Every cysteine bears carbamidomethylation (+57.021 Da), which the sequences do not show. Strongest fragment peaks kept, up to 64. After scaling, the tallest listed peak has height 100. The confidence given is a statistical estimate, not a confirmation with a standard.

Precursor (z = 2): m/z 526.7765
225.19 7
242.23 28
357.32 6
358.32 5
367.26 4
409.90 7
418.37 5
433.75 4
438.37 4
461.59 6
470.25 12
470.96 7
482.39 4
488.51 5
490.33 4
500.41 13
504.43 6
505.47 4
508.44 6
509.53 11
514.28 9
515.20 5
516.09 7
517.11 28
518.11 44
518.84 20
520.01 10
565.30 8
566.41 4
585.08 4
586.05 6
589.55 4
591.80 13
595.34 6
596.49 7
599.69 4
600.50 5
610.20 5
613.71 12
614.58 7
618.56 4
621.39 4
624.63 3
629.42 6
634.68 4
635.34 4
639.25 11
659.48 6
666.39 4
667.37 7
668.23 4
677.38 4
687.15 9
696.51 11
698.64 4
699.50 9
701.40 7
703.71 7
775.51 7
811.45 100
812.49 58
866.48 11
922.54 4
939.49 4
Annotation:
811.45 y7
812.49 y7+i
518.11 parent-H2O²⁺
242.23 b2
470.25 b4-H2O or y8²⁺
696.51 y6
565.30 y5
225.19 b2-NH3
357.32 b3
418.37 y4
922.54 y8-NH3
635.34 b5
939.49 y8
Sequence: LQDMFTAVK
Match probability: 0.99
Formula: C47H77N11O14S; Precursor mass error: +1.2 ppm; Cleavages seen: 5 of 8; Order not shown by the fragments: T6-K9

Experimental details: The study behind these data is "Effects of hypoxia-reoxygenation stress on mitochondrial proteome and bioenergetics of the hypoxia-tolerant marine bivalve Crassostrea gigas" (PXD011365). The sample was prepared from Magallana gigas. Sample conditions: material: gill mitochondria; extract: phosphoprotein-enriched mitochondrial proteins. Protease for the digest: trypsin. MS2 resolution: low (0.5 m/z tolerance).